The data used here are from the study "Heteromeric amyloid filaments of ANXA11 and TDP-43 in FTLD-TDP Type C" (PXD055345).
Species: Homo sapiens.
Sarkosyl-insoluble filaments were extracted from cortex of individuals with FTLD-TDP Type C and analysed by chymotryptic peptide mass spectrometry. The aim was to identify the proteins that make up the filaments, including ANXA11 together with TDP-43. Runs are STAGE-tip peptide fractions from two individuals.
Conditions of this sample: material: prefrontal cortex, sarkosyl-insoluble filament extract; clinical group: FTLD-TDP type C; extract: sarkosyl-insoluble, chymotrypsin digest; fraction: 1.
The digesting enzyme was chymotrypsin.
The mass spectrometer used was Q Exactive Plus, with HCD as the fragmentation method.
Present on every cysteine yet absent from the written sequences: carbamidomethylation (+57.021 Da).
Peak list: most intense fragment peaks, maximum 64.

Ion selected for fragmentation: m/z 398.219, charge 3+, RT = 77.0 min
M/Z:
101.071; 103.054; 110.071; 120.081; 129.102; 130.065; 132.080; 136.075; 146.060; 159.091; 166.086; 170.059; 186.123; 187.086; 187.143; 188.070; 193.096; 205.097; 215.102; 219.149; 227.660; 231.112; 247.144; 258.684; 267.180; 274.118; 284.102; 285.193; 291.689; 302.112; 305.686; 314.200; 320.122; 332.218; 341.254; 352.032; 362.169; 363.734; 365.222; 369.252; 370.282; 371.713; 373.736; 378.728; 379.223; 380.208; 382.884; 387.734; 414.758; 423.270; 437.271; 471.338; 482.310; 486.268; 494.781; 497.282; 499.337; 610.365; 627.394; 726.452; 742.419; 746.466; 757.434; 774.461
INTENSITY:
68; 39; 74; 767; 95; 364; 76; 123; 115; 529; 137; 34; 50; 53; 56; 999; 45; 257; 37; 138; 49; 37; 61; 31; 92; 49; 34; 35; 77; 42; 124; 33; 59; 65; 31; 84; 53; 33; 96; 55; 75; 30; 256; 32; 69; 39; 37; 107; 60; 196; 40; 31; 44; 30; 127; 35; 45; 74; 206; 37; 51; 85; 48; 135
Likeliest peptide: KRTIQFVDW (0.99)
Molecular formula: C56H85N15O14; Intensity explained: 43%; Precursor neutral mass: 1191.635 Da; Order taken from the database: K1-I4
Marked peaks: 101.07 imm(Q) | 120.08 imm(F) | 159.09 imm(W) | 187.09 y1-18 | 205.10 y1 | 302.11 y2-18 | 305.69 b5-17^2 | 314.20 b5^2 | 320.12 y2 | 362.17 internal-FVD | 378.73 b6-18^2 | 379.22 b6-17^2 | 387.73 b6^2 | 437.27 b7^2 | 471.34 a4 | 482.31 b4-17 | 486.27 b8-17^2 | 494.78 b8^2 | 499.34 b4 | 610.37 b5-17 | 627.39 b5 | 746.47 a6 | 757.43 b6-17 | 774.46 b6